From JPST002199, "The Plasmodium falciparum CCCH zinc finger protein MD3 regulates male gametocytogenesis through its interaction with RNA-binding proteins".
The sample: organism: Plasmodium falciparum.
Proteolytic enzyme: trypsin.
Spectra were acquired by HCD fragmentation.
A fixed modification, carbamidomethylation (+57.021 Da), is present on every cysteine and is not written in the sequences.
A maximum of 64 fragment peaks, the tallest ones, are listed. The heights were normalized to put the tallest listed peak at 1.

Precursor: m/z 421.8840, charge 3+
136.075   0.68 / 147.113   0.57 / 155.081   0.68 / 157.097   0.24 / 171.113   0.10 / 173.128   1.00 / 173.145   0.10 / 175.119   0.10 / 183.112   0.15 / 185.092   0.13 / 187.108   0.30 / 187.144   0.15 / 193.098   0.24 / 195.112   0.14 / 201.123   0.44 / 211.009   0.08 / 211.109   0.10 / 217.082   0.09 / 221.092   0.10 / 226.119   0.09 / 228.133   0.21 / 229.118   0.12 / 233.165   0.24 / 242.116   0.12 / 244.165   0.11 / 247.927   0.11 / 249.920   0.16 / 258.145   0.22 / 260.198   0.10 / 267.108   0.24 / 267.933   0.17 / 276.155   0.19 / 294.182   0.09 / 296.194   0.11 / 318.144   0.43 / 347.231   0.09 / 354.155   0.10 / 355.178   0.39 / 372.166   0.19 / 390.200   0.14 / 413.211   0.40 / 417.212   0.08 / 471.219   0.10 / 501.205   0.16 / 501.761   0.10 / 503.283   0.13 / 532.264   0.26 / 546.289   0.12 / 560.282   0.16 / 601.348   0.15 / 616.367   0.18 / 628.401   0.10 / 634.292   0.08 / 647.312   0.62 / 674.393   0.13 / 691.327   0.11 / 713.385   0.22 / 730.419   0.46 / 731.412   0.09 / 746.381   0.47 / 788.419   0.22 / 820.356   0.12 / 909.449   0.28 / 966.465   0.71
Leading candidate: ISPGYVSFHEK
How sure: 0.99
Formula: C59H86N14O17; Monoisotopic mass: 1262.6295 Da; Precursor mass error: +0.5 ppm; Explained intensity: 65%; Backbone bonds with an ion: 9 of 10; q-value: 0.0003; Observed mass: 1262.630 Da
Fragment ions: 173.128 = a2 | 966.465 = y8 | 155.081 = int(PG) | 136.075 = Y immonium | 647.312 = y5 | 147.113 = y1 | 746.381 = y6 | 201.123 = b2 | 318.144 = int(PGY) | 413.211 = y3 | 355.178 = y9+++ | 187.108 = int(VS) | 909.449 = y7 | 532.264 = y9++ | 193.098 = int(GY-CO) | 157.097 = int(SP-CO) | 267.108 = int(HE) | 258.145 = y2-H2O | 276.155 = y2 | 372.166 = int(SFH) | 560.282 = y4 | 501.205 = int(SFHE) | 183.112 = b2-H2O | 185.092 = int(SP) | 221.092 = int(GY) | 354.155 = int(SFH-H2O) | 417.212 = int(PGYV)